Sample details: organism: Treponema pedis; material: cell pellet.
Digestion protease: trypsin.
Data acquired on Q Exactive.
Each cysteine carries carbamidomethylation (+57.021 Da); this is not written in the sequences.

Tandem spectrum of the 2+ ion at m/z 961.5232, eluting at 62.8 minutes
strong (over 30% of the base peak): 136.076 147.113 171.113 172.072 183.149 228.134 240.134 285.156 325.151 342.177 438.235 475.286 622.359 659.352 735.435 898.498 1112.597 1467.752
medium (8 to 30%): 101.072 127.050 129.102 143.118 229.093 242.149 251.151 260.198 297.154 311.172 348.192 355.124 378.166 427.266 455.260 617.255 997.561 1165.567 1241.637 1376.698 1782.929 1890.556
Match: GNIGIVQQDVYLFGGTIK 0.99
Calculated mass: 1921.0309 Da; Mass error: +0.5 ppm; Bonds covered: 12 of 17; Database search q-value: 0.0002; Measured neutral mass: 1921.032 Da; Residues whose order the peaks leave open: G1-N2, V6-Q8, G14-T16
What each peak is: 101.072 (imm Q) | 129.102 (y1-H2O) | 136.076 (imm Y) | 143.118 (internal IG-CO) | 147.113 (y1) | 171.113 (internal IG) | 172.072 (b2) | 228.134 (internal NI) | 260.198 (y2) | 285.156 (b3) | 325.151 (b4-NH3) | 342.177 (b4) | 378.166 (internal DVY) | 427.266 (a5) | 438.235 (b5-NH3) | 455.260 (b5) | 475.286 (y5) | 622.359 (y6) | 735.435 (y7) | 898.498 (y8) | 997.561 (y9) | 1112.597 (y10)